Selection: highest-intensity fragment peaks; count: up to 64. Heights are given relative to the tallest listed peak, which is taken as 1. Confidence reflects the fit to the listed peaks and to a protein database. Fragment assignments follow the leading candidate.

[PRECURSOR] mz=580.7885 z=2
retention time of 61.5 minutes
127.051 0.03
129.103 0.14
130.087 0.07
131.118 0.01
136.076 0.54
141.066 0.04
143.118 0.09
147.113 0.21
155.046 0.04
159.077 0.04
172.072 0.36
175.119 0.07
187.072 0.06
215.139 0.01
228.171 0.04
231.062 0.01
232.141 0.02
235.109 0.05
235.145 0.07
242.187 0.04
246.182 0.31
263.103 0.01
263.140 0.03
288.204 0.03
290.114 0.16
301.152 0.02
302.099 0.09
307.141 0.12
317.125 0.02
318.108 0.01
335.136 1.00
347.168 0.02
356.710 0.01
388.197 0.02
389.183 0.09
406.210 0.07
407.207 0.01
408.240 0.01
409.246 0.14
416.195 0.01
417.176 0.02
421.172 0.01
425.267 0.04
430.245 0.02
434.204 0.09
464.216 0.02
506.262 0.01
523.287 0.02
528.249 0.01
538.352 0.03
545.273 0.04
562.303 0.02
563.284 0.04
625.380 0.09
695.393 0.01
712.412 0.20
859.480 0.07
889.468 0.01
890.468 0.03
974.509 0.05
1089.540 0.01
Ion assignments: 159.08 a2, 175.12 y1, 187.07 b2, 288.20 y2, 302.10 b3, 356.71 y6 2+, 408.24 y3-NH3, 425.27 y3, 430.25 y7 2+, 538.35 y4, 545.27 y9 2+, 625.38 y5, 712.41 y6, 859.48 y7, 974.51 y8, 1089.54 y9
Possible sequences:
1. ADDFSSLHLR (secure)
PTMs: none; Calculated mass: 1159.5622 Da; Mass error: +0.2 ppm; Source protein: Uncharacterized protein (101738880, A0A8R2R959); Location: 81-90; Neutral mass: 1159.562 Da

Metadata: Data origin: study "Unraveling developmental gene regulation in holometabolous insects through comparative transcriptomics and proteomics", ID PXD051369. Species of origin: Bombyx mori. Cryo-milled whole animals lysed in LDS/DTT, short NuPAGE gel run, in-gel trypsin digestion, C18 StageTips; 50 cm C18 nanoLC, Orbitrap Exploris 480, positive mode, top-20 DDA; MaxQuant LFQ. Sample details: material: whole animal; time: pupa, day 3 post-pupation; stage: pupa. Digestion of the proteins employed trypsin. Measured on Orbitrap Exploris 480 (HCD).